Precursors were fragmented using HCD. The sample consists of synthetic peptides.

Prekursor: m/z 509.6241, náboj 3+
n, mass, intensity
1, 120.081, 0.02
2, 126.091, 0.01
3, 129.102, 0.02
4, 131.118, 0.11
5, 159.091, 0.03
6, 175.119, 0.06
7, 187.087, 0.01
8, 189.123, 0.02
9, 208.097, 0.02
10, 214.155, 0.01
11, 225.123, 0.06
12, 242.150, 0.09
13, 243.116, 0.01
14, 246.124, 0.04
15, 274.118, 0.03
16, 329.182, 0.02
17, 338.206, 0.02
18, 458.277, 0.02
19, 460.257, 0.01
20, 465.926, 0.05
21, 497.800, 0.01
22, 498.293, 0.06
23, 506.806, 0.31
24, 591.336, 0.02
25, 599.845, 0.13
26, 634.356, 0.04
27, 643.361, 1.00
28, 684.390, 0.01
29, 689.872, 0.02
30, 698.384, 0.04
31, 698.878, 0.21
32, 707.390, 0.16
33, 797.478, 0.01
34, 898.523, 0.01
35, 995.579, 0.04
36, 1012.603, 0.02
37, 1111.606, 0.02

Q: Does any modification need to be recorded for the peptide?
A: None to report.

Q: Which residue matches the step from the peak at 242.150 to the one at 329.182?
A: A residue mass of 87.032, that of serine (S), matches the observed gap of 87.032.

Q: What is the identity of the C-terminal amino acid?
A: Arginine, i.e. R.

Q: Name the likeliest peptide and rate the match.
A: LQSWPTLARWLR
Assignment confidence: 0.99

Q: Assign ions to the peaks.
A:
159.091 → immonium W
175.119 → y1
214.155 → a2
225.123 → b2-NH3
242.150 → b2
246.124 → internal SW-CO
274.118 → internal SW
329.182 → b3
458.277 → y7++
497.800 → y8-H2O++
498.293 → y8-NH3++
506.806 → y8++
591.336 → y9-NH3++
599.845 → y9++
634.356 → y10-H2O++
643.361 → y10++
684.390 → y5-NH3
698.384 → y11-H2O++
698.878 → y11-NH3++
707.390 → y11++
797.478 → y6-NH3
898.523 → y7-NH3
995.579 → y8-NH3
1012.603 → y8

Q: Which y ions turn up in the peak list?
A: y1, y7, y8, y9, y10 and y11.

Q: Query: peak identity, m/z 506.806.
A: m/z 506.806 corresponds to y8++, i.e. the last 8 residues (PTLARWLR), charge 2+.